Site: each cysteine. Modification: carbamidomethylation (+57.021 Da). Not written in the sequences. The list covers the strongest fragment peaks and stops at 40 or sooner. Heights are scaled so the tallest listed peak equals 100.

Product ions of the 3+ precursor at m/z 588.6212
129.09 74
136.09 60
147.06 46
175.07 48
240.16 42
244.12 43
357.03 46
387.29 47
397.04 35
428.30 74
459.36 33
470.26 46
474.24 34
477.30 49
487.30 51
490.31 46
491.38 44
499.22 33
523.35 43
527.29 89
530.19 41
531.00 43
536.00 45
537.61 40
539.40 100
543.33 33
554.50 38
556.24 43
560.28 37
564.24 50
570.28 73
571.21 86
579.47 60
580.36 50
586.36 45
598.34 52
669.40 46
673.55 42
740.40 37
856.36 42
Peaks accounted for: -
Peptide: unidentified
Measured neutral mass: 1762.842 Da

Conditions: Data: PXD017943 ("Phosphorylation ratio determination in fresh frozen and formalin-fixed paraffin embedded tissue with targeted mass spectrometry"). Taxonomy: Homo sapiens. Conditions of this sample: material: fresh frozen brain tissue; clinical group: normal brain. Mass spectrometer: Orbitrap Fusion Lumos. The fragment scans are low resolution (about ±0.5 m/z).